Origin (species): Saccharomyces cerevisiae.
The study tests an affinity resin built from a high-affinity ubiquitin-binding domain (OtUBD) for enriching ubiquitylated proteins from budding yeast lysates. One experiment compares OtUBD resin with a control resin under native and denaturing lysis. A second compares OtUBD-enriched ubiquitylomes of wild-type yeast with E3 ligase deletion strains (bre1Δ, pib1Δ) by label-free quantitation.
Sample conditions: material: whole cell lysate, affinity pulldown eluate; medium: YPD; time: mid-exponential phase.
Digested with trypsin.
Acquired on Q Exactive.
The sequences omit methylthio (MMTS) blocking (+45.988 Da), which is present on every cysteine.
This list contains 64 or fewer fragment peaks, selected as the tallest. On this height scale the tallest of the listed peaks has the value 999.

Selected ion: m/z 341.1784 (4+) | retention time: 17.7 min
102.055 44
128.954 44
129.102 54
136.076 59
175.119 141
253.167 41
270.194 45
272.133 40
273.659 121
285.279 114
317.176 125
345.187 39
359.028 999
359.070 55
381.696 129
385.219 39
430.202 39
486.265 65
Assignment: LRDTNESTNRR
Assignment confidence: near certain, 99%
Other possibilities: none close
Modified residues: none | Chemical formula: C52H92N22O21 | Calculated monoisotopic mass: 1360.6807 Da | Precursor mass error: +2.8 ppm | Intensity explained: 36% | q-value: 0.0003 | Source protein: Endoplasmic reticulum vesicle protein 25 (ERV25, P54837) | Residues: 168-178 | Taxon: Saccharomyces cerevisiae
Fragment matches:
175.119 → y1
273.659 → y4²⁺
317.176 → y5²⁺
381.696 → y6²⁺
270.194 → b2
385.219 → b3
486.265 → b4
430.202 → y7-NH3²⁺
253.167 → b2-NH3
102.055 → immonium E